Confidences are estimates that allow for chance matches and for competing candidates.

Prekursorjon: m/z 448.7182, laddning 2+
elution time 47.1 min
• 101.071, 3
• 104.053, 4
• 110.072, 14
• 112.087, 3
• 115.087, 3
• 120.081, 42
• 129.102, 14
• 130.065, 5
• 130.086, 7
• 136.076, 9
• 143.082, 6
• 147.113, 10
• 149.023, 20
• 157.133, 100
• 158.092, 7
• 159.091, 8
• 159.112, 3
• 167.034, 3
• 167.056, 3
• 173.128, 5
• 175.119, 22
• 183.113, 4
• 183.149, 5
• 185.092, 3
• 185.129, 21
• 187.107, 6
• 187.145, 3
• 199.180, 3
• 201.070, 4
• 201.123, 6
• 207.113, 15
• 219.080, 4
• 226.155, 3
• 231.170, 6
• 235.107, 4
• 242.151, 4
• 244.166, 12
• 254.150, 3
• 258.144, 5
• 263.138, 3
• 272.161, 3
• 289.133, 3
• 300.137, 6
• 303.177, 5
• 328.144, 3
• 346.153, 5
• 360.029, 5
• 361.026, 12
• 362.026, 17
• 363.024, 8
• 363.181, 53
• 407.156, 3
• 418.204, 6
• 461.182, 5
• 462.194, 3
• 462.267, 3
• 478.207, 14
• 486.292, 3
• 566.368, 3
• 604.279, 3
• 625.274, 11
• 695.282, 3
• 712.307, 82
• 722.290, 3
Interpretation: AISFDGMR
Match confidence: near certain, 99%
Other possibilities: none
Modified residues: none; Chemical formula: C38H61N11O12S; Calculated mass: 895.4222 Da; Precursor error: -0.4 ppm; Cleavages seen: 5 of 7; Source protein: 5'-3' exoribonuclease 2 homolog (Rat1, Q9VM71); Position in protein: 689-696; Taxon: Drosophila melanogaster
Assignments: 104.053 -> immonium M, 112.087 -> immonium R-17, 120.081 -> immonium F, 157.133 -> a2, 158.092 -> y1-17, 173.128 -> int(IS-28), 175.119 -> y1, 183.113 -> int(IS-18), 185.129 -> b2, 201.123 -> int(IS), 207.113 -> int(SF-28), 235.107 -> int(SF), 244.166 -> a3, 254.150 -> b3-18, 272.161 -> b3, 289.133 -> y2-17, 346.153 -> y3-17, 363.181 -> y3, 407.156 -> int(SFDG), 461.182 -> y4-17, 478.207 -> y4, 625.274 -> y5, 695.282 -> y6-17, 712.307 -> y6

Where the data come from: The sample is from Drosophila melanogaster. The digest was prepared with trypsin. The fragmentation method was HCD, and the measurements were made on Q Exactive.